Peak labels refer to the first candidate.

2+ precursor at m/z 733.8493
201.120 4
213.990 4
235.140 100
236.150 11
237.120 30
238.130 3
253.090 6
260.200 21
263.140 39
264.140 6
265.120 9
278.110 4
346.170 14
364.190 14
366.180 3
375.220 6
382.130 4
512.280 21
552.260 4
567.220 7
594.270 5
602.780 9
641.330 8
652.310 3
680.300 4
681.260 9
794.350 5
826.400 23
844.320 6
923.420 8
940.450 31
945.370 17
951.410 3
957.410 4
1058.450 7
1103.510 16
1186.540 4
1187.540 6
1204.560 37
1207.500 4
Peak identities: 260.20 = y2 +IK | 375.22 = y3 +D | 512.28 = y4 +H | 641.33 = y5 +E | 826.40 = y7 +GQ | 940.45 = y8 +N | 1103.51 = y9 +Y | 552.26 = y9++ | 1204.56 = y10 +T | 602.78 = y10++ | 652.31 = y11++ +V | 263.14 = b2 +YV | 364.19 = b3 +T | 1207.50 = b10 | 923.42 = y8-NH3 | 1186.54 = y10-H2O | 1187.54 = y10-NH3 | 594.27 = y10-NH3++ | 346.17 = b3-H2O | 680.30 = b6-H2O | 235.14 = a2 | 265.12 = internal-TY | 366.18 = internal-HDI
Sequence: YVTYNGQEHDIK (very high)
Mods: none
Chemical formula: C65H95N17O22
Monoisotopic mass: 1465.6838 Da
Precursor mass error: +0.2 ppm
Bond coverage: 9 of 11
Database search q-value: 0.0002
Measured neutral mass: 1465.684 Da
Cleavage: one end was not made by the enzyme

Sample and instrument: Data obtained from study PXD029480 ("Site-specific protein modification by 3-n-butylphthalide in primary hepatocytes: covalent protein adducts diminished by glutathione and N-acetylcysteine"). Biological source: Rattus norvegicus. Protease for the digest: trypsin. Instrument for these spectra: Q Exactive HF-X.